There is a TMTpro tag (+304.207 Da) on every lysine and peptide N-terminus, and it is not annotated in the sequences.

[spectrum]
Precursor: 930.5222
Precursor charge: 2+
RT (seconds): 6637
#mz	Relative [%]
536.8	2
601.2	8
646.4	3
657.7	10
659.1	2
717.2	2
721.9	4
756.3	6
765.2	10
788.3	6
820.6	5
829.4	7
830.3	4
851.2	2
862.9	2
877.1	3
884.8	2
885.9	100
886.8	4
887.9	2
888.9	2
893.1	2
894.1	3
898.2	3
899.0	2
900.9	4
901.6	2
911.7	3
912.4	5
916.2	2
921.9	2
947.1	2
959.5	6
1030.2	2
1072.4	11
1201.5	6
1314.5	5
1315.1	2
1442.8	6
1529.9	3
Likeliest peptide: NVQALEIELQSQLA
Confidence: 99%
Molecular formula: C75[13C]7H139N19[15N]2O27; Mass error: -1.4 ppm; Share of listed intensity explained: 19%; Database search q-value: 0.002; Protein: Keratin, type I cytoskeletal 10 (KRT10, P13645); Taxon: Homo sapiens; Termini: one end was not made by the enzyme; Residues whose order the peaks leave open: N1-Q3, A4-E6, Q12-A14
Peaks accounted for:
1072.4  b7
1201.5  b8
959.5  b6
1442.8  b10
788.3  y7
1314.5  b9
646.4  b3
1529.9  b11
659.1  y6

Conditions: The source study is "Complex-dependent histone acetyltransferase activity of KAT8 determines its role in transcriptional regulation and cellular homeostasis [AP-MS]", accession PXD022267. Sample source (organism): Homo sapiens. Experimental condition: strain: THP-1; material: cells, anti-FLAG immunoprecipitate; treatment: anti-FLAG pull-down; mixed bait: parental, FLAG-KANSL2, FLAG-KANSL3, FLAG-KAT8. Protease: trypsin. Fragmentation was carried out by CID, with Orbitrap Fusion Lumos as the instrument. Fragment masses are of low resolution, good to about 0.5 m/z.